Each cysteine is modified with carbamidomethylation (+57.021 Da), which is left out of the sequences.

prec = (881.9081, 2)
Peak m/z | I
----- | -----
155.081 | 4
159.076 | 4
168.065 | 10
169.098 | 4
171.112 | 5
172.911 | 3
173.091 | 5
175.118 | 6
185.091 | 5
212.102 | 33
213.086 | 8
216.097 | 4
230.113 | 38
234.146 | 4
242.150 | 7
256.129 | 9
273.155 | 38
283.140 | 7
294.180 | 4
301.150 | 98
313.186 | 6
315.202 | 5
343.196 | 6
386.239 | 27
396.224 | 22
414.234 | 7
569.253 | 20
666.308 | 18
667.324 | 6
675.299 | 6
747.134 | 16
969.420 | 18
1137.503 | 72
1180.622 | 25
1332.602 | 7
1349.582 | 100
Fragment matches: 294.180 = y2 +FK; 666.308 = y5 +NEE; 969.420 = y8 +STD; 1137.503 = y10 +PA; 569.253 = y10^2; 1349.582 = y12 +PD; 675.299 = y12^2; 173.091 = b2 +AT; 230.113 = b3 +G; 301.150 = b4 +A; 414.234 = b5 +I; 155.081 = b2-H2O; 212.102 = b3-H2O; 283.140 = b4-H2O; 396.224 = b5-H2O; 273.155 = a4; 386.239 = a5; 159.076 = int. TG; 169.098 = int. PA; 185.091 = int. PD-CO; 213.086 = int. PD; 242.150 = int. GAI; 256.129 = int. PAS; 343.196 = int. TGAI
ID: ATGAIPDPASTDNEEFK, 99%
Modified residues: none | Elemental formula: C75H115N19O30 | Calculated mass: 1761.8057 Da | Precursor error: -2.3 ppm | Share of listed intensity explained: 85% | Bond coverage: 8 of 16

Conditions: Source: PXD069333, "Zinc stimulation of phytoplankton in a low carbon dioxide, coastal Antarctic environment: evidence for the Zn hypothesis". Shipboard incubation experiments with natural coastal Antarctic phytoplankton communities tested whether zinc, iron and vitamin B12 limit growth. Seawater was amended with iron, zinc, B12, combinations, or the iron chelator desferrioxamine B, and the biomass was analysed by metaproteomics to detect zinc and iron stress proteins. Sample details: organism: marine phytoplankton community (marine metagenome); material: seawater particulate biomass on GFF filter; setting: coastal Antarctic surface ocean, shipboard incubation; treatment: unamended control. Proteins were subjected to digestion with trypsin. Acquired on Orbitrap Fusion.